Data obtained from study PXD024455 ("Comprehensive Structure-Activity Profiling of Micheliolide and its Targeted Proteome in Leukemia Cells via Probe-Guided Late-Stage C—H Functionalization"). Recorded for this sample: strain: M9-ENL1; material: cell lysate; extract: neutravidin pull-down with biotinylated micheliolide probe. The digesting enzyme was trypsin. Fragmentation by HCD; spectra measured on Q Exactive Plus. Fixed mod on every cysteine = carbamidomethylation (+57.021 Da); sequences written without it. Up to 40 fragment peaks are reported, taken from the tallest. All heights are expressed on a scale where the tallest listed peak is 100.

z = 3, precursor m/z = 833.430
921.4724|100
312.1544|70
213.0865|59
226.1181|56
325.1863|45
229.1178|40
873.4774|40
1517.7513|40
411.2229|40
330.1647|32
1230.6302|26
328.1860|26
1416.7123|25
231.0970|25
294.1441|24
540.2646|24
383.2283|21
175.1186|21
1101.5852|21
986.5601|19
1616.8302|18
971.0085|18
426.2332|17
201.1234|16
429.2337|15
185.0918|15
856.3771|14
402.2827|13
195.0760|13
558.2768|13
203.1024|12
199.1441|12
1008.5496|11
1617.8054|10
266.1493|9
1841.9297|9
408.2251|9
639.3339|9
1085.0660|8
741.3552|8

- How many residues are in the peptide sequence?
  The peptide is 22 residues long.

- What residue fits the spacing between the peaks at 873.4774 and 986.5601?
  Subtraction gives 113.0827, which matches the residue mass of leucine or isoleucine (L/I) (113.0841).

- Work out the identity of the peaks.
  175.12	y1+
402.28	y3+
873.48	y8+
986.56	y9+
1101.59	y10+
1230.63	y11+
1416.71	y12+
1517.75	y13+
1616.83	y14+
1841.93	y16+
921.47	y16++
971.01	y17++
1085.07	y19++
231.10	b2+
330.16	b3+
429.23	b4+
558.28	b5+
213.09	b2-H2O+
312.15	b3-H2O+
411.22	b4-H2O+
540.26	b5-H2O+
639.33	b6-H2O+
203.10	a2+
199.14	internal-VV
201.12	internal-TV
226.12	internal-PQ
229.12	internal-VE
325.19	internal-VPQ
328.19	internal-VVE
426.23	internal-PQVT
741.36	internal-PQVTWE

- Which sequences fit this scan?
  ETVVEVPQVTWEDIGGLEDVKR (99%)

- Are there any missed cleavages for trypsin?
  1 missed: after K21.